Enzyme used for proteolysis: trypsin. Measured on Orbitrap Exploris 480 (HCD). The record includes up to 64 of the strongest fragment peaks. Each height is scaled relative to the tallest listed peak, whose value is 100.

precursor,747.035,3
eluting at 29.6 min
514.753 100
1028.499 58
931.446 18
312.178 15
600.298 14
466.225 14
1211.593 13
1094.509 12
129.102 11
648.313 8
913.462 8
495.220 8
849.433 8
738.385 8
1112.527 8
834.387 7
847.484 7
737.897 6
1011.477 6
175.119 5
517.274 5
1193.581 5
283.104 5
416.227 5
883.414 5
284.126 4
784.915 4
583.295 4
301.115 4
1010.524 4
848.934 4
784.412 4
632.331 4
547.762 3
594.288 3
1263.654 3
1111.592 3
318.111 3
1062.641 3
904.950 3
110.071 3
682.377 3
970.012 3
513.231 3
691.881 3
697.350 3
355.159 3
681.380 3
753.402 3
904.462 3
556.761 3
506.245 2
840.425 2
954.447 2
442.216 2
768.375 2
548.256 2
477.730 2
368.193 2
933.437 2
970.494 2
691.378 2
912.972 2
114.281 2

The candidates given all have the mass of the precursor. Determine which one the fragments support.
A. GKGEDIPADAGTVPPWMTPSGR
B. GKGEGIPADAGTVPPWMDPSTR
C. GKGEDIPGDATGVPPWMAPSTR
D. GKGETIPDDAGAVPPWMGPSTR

Option A. Number of matched b and y ions: 20 for A, 2 for B, 3 for C and 11 for D.

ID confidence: almost certain
Explained peaks:
- 175.12: y1
- 284.13: int PAD
- 355.16: b4-NH3
- 416.23: y4
- 442.22: b9^2
- 466.23: y8^2
- 477.73: b10^2
- 506.25: b11^2
- 513.23: int PADAGT
- 514.75: y9^2
- 517.27: y5
- 547.76: b12-H2O^2
- 548.26: b12-NH3^2
- 556.76: b12^2
- 600.30: b6
- 648.31: y6
- 697.35: b7
- 834.39: y7
- 883.41: b9
- 931.45: y8
- 954.45: b10
- 1011.48: b11
- 1028.50: y9
- 1094.51: b12-H2O
- 1112.53: b12
- 1193.58: b13-H2O
- 1211.59: b13